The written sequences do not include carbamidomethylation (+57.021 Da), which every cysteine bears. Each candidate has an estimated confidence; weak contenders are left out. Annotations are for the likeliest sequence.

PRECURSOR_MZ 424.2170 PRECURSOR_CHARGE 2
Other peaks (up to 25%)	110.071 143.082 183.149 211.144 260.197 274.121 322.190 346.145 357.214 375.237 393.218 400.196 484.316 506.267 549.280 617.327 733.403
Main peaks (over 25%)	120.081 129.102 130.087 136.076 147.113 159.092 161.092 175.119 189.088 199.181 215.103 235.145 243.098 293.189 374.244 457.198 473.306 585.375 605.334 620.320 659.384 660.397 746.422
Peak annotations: 129.102 (y1-H2O); 130.087 (y1-NH3); 147.113 (y1); 215.103 (a2); 243.098 (b2); 260.197 (y2); 346.145 (VDM internal); 457.198 (b4); 506.267 (y4); 605.334 (y5)
Rank 1: [Delta:H(2)C(2)]-SEVDMLK, 80%; else anything else, 20%
Measured neutral mass: 846.419 Da

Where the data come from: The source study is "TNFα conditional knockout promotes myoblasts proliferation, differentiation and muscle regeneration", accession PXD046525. The material is from Mus musculus. Sample details: material: primary myoblasts; genotype: floxed control (Tnf flox); time: 2 days differentiation; extract: nuclear protein fraction. The proteins were cleaved with trypsin. Fragmentation by HCD; spectra measured on Orbitrap Exploris 480.